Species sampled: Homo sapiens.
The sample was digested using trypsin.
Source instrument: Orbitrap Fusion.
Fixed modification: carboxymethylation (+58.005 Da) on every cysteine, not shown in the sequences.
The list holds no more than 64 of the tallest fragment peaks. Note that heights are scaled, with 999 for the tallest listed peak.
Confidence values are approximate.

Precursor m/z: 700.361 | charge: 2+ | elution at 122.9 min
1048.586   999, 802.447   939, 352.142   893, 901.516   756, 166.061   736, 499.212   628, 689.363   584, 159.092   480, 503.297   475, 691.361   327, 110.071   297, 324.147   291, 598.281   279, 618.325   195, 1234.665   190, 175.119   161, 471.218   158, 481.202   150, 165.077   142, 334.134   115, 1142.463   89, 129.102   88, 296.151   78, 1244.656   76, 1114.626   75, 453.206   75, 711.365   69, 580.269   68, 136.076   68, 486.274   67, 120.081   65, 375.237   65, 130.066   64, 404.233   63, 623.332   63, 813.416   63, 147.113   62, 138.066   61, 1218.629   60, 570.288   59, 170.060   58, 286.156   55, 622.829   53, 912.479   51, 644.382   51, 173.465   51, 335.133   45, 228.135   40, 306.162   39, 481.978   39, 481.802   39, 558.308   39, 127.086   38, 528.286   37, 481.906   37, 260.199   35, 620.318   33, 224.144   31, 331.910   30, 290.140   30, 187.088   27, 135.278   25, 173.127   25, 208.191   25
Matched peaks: 175.12 y1 +R, 375.24 y3 +SL, 503.30 y4 +Q, 618.33 y5 +D, 689.36 y6 +A, 802.45 y7 +L, 901.52 y8 +V, 1048.59 y9 +F, 1234.67 y10 +W, 166.06 b1 +[+27.9949]-H, 352.14 b2 +W, 499.21 b3 +F, 598.28 b4 +V, 711.37 b5 +L, 486.27 y4-NH3, 334.13 b2-H2O, 481.20 b3-H2O, 580.27 b4-H2O, 138.07 a1, 324.15 a2, 471.22 a3, 570.29 a4, 691.36 parent-H2O++, 110.07 immonium H, 120.08 immonium F, 159.09 immonium W
Proposed peptide: [+27.9949]-HWFVLADQSLR
P(correct): 0.90
Formula: C65H94N18O17; Monoisotopic mass: 1398.7044 Da; Matched intensity: 82%; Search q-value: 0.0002; Measured neutral mass: 1398.707 Da